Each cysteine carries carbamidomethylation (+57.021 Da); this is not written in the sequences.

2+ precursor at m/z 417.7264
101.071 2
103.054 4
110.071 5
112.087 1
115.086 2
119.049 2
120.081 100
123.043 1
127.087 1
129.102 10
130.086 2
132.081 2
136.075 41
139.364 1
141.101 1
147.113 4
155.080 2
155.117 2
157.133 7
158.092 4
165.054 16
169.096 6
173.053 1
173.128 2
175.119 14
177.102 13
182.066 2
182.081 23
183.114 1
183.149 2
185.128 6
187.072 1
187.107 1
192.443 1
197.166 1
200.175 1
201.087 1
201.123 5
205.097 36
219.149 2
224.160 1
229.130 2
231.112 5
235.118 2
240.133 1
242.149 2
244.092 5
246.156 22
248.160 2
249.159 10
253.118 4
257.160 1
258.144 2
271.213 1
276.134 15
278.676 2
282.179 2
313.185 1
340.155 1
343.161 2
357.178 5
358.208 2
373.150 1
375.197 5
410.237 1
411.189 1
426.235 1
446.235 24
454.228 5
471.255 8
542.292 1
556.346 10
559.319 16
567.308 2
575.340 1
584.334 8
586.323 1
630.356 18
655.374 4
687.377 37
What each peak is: 175.119 y1, 246.156 y2, 375.197 y3, 446.235 y4, 559.319 y5, 630.356 y6, 687.377 y7, 205.097 b2, 276.134 b3, 158.092 y1-NH3, 229.130 y2-NH3, 542.292 y5-NH3, 177.102 a2, 157.133 int AL-CO, 185.128 int AL, 201.087 int AE, 242.149 int GAL, 313.185 int GALA, 112.087 Imm-R-NH3, 120.081 Imm-F
Possible sequences:
1) FGALAEAR - near certain
Molecular formula: C37H59N11O11
Calculated mass: 833.4396 Da
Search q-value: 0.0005
From protein: Alpha-glucosidase (R4WDP5)
Order not shown by the fragments: none

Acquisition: Cleaved with trypsin. Instrument: Q Exactive.